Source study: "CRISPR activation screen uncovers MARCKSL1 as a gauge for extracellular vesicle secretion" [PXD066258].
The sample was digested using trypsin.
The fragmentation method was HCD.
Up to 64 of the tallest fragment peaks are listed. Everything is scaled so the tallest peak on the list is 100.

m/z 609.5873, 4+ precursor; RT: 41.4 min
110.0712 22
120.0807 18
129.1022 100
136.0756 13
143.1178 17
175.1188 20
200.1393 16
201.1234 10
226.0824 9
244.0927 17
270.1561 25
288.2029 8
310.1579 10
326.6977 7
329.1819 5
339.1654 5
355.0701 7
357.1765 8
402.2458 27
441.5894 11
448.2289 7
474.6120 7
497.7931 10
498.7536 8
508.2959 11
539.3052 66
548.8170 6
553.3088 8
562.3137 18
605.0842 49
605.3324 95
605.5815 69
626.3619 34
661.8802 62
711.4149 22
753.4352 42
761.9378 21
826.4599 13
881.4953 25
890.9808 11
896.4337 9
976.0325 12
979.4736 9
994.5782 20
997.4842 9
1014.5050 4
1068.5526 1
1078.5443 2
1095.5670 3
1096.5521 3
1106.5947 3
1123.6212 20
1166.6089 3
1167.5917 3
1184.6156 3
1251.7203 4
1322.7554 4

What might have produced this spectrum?
QDLKGLEETVAKELQTLHNLR (0.99)

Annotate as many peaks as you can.
605.3324 p-NH3++++ | 605.5815 p-NH3++++ isotope | 539.3052 y4 | 661.8802 y11++ | 605.0842 p-H2O++++ | 753.4352 y6 | 626.3619 y10++ | 402.2458 y3 | 270.1561 y4++ | 881.4953 y7 | 711.4149 y12++ | 110.0712 immonium H | 761.9378 y13++ | 994.5782 y8 | 1123.6212 y9 | 175.1188 y1 | 562.3137 y9++ | 244.0927 b2 | 200.1393 int AK | 826.4599 y14++ | 976.0325 y17++ | 890.9808 y15++ | 441.5894 y11+++ | 508.2959 y13+++ | 201.1234 int TV | 497.7931 y8++ | 997.4842 b9-NH3 | 896.4337 b8-NH3 | 226.0824 b2-H2O | 288.2029 y2 | 498.7536 b9-H2O++ | 357.1765 b3 | 553.3088 y9-H2O++ | 474.6120 y12+++ | 326.6977 y5++ | 448.2289 b8-H2O++ | 548.8170 y19++++ | 339.1654 b3-H2O | 329.1819 a3 | 1014.5050 b9 | 1251.7203 y10 | 1322.7554 y11 | 1096.5521 b10-NH3 | 1106.5947 y9-NH3 | 1166.6089 b11-H2O | 1167.5917 b11-NH3 | 1095.5670 b10-H2O | 1184.6156 b11